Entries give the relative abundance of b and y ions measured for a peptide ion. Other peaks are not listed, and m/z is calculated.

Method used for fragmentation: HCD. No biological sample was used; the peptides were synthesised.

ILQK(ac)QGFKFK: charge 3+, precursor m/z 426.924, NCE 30
147.113 | 659 = y1
227.175 | 280 = b2
294.181 | 739 = y2
422.276 | 310 = y3
462.769 | 320 = y7^2
526.798 | 430 = y8^2
569.345 | 130 = y4
583.340 | 999 = y9^2
626.366 | 519 = y5
754.425 | 330 = y6
924.530 | 490 = y7

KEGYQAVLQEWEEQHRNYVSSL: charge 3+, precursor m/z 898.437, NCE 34
110.071 | 333 = immonium H
132.102 | 436 = y1
219.134 | 794 = y2
258.145 | 333 = b2
303.648 | 77 = b5^2
306.166 | 179 = y3
315.166 | 128 = b3
339.166 | 205 = b6^2
388.701 | 154 = b7^2
445.243 | 77 = b8^2
478.230 | 179 = b4
488.254 | 77 = y8^2
509.272 | 51 = b9^2
573.793 | 77 = b10^2
606.288 | 282 = b5
666.833 | 51 = b11^2
677.325 | 769 = b6
681.326 | 51 = y11^2
731.354 | 128 = b12^2
774.365 | 77 = y12^2
776.394 | 999 = b7
838.442 | 487 = y7
838.887 | 26 = y13^2
889.478 | 487 = b8
928.434 | 51 = b15^2
959.458 | 128 = y15^2
975.501 | 461 = y8
1006.485 | 51 = b16^2
1008.992 | 77 = y16^2
1017.536 | 205 = b9
1044.511 | 103 = y17^2
1063.506 | 103 = b17^2
1103.559 | 282 = y9
1108.540 | 51 = y18^2
1145.038 | 77 = b18^2
1146.579 | 333 = b10
1194.572 | 51 = b19^2
1232.602 | 282 = y10
1332.658 | 51 = b11
1361.644 | 179 = y11

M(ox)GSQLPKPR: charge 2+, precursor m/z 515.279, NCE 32
175.119 | 30 = y1
205.064 | 220 = b2
249.163 | 10 = y4^2
272.172 | 190 = y2
292.096 | 70 = b3
305.705 | 20 = y5^2
369.735 | 20 = y6^2
400.267 | 40 = y3
413.251 | 60 = y7^2
420.155 | 100 = b4
441.761 | 30 = y8^2
497.319 | 999 = y4
533.239 | 90 = b5
610.404 | 220 = y5
738.462 | 190 = y6
825.494 | 120 = y7
882.516 | 130 = y8

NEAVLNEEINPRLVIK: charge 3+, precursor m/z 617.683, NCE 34
147.113 | 375 = y1
244.093 | 999 = b2
260.197 | 216 = y2
315.130 | 636 = b3
359.265 | 11 = y3
414.198 | 102 = b4
420.277 | 23 = y7^2
472.349 | 23 = y4
476.819 | 34 = y8^2
527.282 | 45 = b5
541.340 | 79 = y9^2
605.861 | 125 = y10^2
628.450 | 23 = y5
662.883 | 500 = y11^2
719.425 | 579 = y12^2
725.503 | 363 = y6
768.959 | 261 = y13^2
804.478 | 238 = y14^2
839.546 | 375 = y7
868.999 | 23 = y15^2
952.630 | 284 = y8
1081.673 | 227 = y9
1210.715 | 170 = y10
1324.758 | 204 = y11
1437.842 | 45 = y12

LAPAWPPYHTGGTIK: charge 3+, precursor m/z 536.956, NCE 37
147.113 | 250 = y1
185.128 | 140 = b2
260.197 | 60 = y2
282.181 | 10 = b3
357.201 | 80 = y7^2
418.266 | 20 = y4
438.732 | 40 = y8^2
475.287 | 120 = y5
487.259 | 280 = y9^2
535.785 | 999 = y10^2
576.335 | 230 = y6
628.825 | 10 = y11^2
713.394 | 210 = y7
876.457 | 100 = y8
896.466 | 50 = b8
973.510 | 440 = y9
1070.563 | 380 = y10
1256.642 | 10 = y11

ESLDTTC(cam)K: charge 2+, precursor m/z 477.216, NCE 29
147.113 | 190 = y1
217.082 | 140 = b2
307.143 | 280 = y2
369.179 | 80 = y6^2
408.191 | 300 = y3
509.239 | 599 = y4
624.266 | 999 = y5
737.350 | 320 = y6
824.382 | 100 = y7

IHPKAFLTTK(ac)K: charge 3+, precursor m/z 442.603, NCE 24
147.113 | 20 = y1
251.150 | 360 = b2
260.160 | 10 = y4^2
317.218 | 30 = y2
347.705 | 30 = b6^2
404.247 | 20 = b7^2
418.266 | 50 = y3
489.803 | 50 = y8^2
519.314 | 190 = y4
538.329 | 999 = y9^2
547.335 | 10 = b5
606.859 | 80 = y10^2
632.398 | 70 = y5
694.404 | 20 = b6
779.466 | 50 = y6
850.503 | 160 = y7
978.598 | 20 = y8

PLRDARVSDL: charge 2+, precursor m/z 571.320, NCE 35
132.102 | 59 = y1
211.144 | 59 = b2
247.129 | 59 = y2
355.209 | 235 = b6^2
367.245 | 59 = b3
448.259 | 118 = b8^2
466.251 | 118 = y8^2
482.272 | 411 = b4
505.773 | 999 = b9^2
553.309 | 118 = b5
660.367 | 470 = y6
775.394 | 176 = y7

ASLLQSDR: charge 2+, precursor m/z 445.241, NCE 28
159.076 | 130 = b2
175.119 | 80 = y1
253.122 | 20 = y4^2
272.160 | 210 = b3
290.146 | 30 = y2
309.664 | 100 = y5^2
366.206 | 120 = y6^2
377.178 | 310 = y3
385.245 | 60 = b4
409.722 | 40 = y7^2
505.237 | 999 = y4
618.321 | 909 = y5
731.405 | 310 = y6
818.437 | 80 = y7

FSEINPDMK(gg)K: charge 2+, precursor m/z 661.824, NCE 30
147.113 | 70 = y1
235.108 | 140 = b2
364.150 | 330 = b3
366.689 | 40 = y5^2
389.251 | 150 = y2
423.711 | 20 = y6^2
477.234 | 60 = b4
520.291 | 160 = y3
588.290 | 20 = y9^2
591.277 | 40 = b5
635.318 | 90 = y4
732.371 | 999 = y5
846.414 | 649 = y6
934.398 | 10 = b8
959.498 | 230 = y7
1088.541 | 120 = y8
1175.573 | 100 = y9

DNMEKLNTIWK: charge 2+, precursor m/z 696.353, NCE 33
147.113 | 450 = y1
230.077 | 909 = b2
333.192 | 999 = y2
361.118 | 180 = b3
446.276 | 80 = y3
451.777 | 50 = y7^2
473.719 | 30 = b8^2
490.160 | 120 = b4
516.298 | 30 = y8^2
547.324 | 100 = y4
581.818 | 160 = y9^2
618.255 | 40 = b5
623.300 | 40 = b10^2
638.840 | 320 = y10^2
661.367 | 230 = y5
731.339 | 160 = b6
774.451 | 370 = y6
845.382 | 80 = b7
902.546 | 280 = y7
946.430 | 130 = b8
1031.588 | 250 = y8
1059.514 | 110 = b9
1162.629 | 90 = y9
1245.593 | 20 = b10